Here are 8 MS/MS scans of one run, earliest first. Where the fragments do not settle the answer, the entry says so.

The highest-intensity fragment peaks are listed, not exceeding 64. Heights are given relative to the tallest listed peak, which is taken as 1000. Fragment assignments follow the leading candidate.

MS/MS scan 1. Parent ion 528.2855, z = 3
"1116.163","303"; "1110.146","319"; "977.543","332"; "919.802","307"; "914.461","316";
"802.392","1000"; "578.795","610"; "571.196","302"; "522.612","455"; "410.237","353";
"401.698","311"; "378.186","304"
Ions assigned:
  401.698 y7++
  410.237 b4-NH3+
  522.612 precursor-NH3+++
  578.795 y10++
  802.392 y7+
Ranked matches:
  KNALPEKPEQETAK | 0.60

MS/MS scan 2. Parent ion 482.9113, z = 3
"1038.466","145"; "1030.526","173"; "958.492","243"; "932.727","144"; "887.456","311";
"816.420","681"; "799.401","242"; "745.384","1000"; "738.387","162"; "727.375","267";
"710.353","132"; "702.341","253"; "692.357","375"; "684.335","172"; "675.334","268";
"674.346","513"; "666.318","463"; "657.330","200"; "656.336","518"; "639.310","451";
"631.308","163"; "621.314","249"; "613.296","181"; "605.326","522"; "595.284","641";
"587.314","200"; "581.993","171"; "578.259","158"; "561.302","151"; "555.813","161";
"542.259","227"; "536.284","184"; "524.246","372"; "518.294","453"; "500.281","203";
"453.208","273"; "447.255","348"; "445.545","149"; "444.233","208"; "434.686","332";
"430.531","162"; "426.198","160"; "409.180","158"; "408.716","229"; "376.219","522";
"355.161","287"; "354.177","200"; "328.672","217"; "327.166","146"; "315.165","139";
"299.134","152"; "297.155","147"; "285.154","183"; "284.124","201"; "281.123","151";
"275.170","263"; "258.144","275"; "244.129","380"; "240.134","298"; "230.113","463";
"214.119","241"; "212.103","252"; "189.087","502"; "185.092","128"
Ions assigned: none made
Ranked matches: no peptide assigned

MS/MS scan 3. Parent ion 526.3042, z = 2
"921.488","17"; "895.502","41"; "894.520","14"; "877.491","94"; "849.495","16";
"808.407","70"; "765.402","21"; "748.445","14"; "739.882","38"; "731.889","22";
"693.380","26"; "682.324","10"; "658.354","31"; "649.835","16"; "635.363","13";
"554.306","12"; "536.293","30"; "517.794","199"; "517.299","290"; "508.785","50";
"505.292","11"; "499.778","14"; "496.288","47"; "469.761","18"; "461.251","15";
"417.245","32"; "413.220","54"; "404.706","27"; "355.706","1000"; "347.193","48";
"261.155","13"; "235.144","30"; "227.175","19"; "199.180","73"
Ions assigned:
  199.180 a2+
  227.175 b2+
  347.193 y5-NH3++
  355.706 y5++
  404.706 y6-NH3++
  413.220 y6++
  417.245 y3+
  461.251 b4-H2O+
  469.761 y7++
  517.299 precursor-H2O++
  517.794 precursor-NH3++
  536.293 HRLE internal
  635.363 b5+
  693.380 y5-NH3+
  748.445 b6+
  808.407 y6-NH3+
  849.495 a7+
  877.491 b7+
  921.488 y7-NH3+
Ranked matches:
  LLDHRLER | 0.95

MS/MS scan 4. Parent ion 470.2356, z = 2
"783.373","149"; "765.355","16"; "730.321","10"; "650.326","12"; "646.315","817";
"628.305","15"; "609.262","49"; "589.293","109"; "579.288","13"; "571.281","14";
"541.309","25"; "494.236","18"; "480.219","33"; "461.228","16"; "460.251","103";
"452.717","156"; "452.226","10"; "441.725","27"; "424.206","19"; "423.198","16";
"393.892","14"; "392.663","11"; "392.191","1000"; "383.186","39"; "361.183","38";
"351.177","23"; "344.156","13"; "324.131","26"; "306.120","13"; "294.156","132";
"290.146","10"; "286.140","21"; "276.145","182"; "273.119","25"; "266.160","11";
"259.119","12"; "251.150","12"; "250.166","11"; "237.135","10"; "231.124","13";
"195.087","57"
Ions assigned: none made
Ranked matches: no peptide assigned

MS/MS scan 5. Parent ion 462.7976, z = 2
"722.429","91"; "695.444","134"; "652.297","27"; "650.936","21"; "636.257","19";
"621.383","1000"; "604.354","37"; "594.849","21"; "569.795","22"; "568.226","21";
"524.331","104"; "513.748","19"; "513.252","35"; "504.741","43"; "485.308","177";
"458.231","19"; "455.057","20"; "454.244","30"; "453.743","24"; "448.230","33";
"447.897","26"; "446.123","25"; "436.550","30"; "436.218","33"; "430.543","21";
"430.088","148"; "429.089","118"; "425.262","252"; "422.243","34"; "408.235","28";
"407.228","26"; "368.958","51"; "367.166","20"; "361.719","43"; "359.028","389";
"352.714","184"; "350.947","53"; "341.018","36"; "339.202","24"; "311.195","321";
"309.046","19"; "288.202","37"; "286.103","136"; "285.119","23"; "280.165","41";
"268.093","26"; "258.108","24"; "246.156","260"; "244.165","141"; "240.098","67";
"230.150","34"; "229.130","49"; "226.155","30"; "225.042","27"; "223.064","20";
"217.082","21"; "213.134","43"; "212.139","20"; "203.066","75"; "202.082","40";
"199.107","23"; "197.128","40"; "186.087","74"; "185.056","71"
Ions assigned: none made
Ranked matches: not identified

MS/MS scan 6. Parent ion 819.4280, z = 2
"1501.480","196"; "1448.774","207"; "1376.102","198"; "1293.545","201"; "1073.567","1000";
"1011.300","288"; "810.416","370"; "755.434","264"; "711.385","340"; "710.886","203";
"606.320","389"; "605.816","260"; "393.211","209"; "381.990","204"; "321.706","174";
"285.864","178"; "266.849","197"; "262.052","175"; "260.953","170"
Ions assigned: none made
Ranked matches: no peptide assigned

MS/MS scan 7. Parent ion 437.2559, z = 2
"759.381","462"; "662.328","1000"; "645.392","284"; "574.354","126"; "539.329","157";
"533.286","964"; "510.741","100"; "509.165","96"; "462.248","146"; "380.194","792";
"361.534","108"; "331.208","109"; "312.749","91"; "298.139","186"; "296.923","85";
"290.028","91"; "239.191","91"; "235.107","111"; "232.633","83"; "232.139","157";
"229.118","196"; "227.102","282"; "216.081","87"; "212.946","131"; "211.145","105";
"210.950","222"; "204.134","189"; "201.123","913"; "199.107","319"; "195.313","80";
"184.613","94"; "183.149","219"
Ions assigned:
  201.123 a2+
  204.134 y2+
  229.118 b2+
  574.354 y5+
  645.392 y6+
Ranked matches:
  EVAEKLGK | 0.50

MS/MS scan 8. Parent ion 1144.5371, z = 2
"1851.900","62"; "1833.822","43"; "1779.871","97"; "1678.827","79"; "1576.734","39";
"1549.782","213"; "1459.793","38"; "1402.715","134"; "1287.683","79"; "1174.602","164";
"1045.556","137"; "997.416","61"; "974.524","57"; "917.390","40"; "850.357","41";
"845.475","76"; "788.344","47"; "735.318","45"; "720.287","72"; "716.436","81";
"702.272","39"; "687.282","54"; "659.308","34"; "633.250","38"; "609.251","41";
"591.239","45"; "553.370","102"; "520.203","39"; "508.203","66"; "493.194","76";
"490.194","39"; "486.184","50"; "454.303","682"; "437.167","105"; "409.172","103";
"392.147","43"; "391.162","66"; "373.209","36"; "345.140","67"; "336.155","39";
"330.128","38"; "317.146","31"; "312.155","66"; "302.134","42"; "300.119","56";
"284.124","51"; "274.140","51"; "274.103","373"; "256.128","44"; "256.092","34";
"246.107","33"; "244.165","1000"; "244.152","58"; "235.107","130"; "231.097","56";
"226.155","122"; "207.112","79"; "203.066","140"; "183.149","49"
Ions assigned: none made
Ranked matches: unidentified

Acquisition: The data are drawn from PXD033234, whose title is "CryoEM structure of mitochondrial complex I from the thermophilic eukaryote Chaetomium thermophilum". Sample: Thermochaetoides thermophila. Sample conditions: material: purified mitochondrial complex I. The proteins had been digested by trypsin. Spectra were acquired by HCD fragmentation; the instrument was Orbitrap Fusion Lumos.